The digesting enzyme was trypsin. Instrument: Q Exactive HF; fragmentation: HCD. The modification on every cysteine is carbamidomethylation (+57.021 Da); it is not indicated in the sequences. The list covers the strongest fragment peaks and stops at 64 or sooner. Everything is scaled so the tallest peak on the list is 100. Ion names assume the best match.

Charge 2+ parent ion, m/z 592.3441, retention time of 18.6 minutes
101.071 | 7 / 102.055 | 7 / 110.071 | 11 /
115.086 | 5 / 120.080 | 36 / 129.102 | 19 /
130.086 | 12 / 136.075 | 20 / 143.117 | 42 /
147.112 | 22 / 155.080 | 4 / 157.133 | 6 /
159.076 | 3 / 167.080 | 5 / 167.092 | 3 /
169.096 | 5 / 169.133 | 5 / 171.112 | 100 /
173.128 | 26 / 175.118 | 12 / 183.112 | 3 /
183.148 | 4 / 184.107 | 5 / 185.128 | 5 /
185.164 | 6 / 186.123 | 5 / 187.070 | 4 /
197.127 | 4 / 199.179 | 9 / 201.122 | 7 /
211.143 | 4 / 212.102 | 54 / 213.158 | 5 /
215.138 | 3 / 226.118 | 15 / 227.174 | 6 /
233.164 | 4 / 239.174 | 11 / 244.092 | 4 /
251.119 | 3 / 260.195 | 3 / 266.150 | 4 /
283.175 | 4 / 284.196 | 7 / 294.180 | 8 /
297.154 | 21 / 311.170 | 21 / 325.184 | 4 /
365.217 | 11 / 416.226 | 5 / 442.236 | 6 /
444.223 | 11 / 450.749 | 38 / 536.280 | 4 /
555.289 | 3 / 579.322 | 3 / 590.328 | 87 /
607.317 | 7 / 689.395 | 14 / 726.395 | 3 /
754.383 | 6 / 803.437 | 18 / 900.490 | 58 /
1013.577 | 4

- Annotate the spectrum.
  y1 +K at 147.11 | y2 +F at 294.18 | y3 +A at 365.22 | y5 +PQ at 590.33 | y6 +V at 689.40 | y7 +N at 803.44 | y8 +P at 900.49 | y8^2+ at 450.75 | y9 +L at 1013.58 | b2 +VA at 171.11 | b3 +L at 284.20 | y1-H2O at 129.10 | y1-NH3 at 130.09 | y8-NH3^2+ at 442.24 | a2 at 143.12 | int AL-CO at 157.13 | int VP-CO at 169.13 | int LP-CO at 183.15 | int PN-CO at 184.11 | int AL at 185.13 | int VP at 197.13 | int LP at 211.14 | int PN at 212.10 | int PQ at 226.12 | int PQA at 297.15 | int PNV at 311.17 | int LPN at 325.18 | int PQAF at 444.22 | int PNVPQ at 536.28 | int PNVPQA at 607.32 | imm Q at 101.07 | imm F at 120.08

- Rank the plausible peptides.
  VALPNVPQAFK
Certainty: 99%

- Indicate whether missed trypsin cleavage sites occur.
  No missed sites.

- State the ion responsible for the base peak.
  It is b2 at m/z 171.112: the first 2 residues (VA), charge 1+.

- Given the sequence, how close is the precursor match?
  m/z calculated: 592.3453. Resulting error: -2.1 ppm.

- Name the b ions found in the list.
  b2 and b3.